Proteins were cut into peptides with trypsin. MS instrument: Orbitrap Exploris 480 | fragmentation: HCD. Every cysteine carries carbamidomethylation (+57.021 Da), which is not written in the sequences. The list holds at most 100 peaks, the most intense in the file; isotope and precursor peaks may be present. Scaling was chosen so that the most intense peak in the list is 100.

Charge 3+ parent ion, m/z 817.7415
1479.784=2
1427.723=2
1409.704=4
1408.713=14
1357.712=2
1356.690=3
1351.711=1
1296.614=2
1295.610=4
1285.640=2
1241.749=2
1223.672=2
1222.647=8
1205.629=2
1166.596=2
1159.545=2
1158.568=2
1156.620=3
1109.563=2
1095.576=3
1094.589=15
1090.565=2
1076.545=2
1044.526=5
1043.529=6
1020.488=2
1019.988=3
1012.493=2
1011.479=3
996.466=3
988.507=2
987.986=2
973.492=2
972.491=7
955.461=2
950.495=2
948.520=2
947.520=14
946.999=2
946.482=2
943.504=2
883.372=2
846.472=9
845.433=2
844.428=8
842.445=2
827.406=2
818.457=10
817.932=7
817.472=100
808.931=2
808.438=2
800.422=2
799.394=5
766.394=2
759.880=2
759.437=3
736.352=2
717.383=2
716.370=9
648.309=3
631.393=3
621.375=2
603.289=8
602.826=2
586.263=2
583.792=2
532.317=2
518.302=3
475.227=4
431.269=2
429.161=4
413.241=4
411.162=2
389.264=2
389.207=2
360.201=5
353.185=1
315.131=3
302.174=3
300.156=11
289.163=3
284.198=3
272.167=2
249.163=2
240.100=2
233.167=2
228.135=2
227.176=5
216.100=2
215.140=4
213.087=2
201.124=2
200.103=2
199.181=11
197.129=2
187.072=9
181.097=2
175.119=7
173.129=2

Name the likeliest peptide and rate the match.
DALLM[+15.9949]AQQHAAELAQQLQDANR - 0.99

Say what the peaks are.
y1 = 175.119 | b2 = 187.072 | LL-CO internal = 199.181 | AQ internal = 200.103 | LL internal = 227.176 | y2 = 289.163 | b3 = 300.156 | QDA internal = 315.131 | y3 = 360.201 | b4 = 413.241 | y4 = 475.227 | b11^2 = 583.792 | y5-NH3 = 586.263 | y5 = 603.289 | b12^2 = 648.309 | y6 = 716.370 | y7-NH3 = 827.406 | y7 = 844.428 | y7 M+1 = 845.433 | y17^2 = 946.482 | y8-NH3 = 955.461 | y8 = 972.491 | y8 M+1 = 973.492 | y18-NH3^2 = 1011.479 | y18^2 = 1019.988 | y18^2 M+1 = 1020.488 | y9 = 1043.529 | y9 M+1 = 1044.526 | y19^2 = 1076.545 | y10 = 1156.620 | y11 = 1285.640 | b12 = 1295.610 | b12 M+1 = 1296.614 | y12 = 1356.690 | b13 = 1408.713 | b13 M+1 = 1409.704 | y13 = 1427.723

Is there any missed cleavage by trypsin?
None.

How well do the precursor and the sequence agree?
Calculated m/z: 817.7397; error: +2.2 ppm.

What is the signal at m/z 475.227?
The signal at m/z 475.227 is annotated y4: the last 4 residues (DANR), charge 1+.

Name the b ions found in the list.
b2, b3, b4, b11, b12 and b13.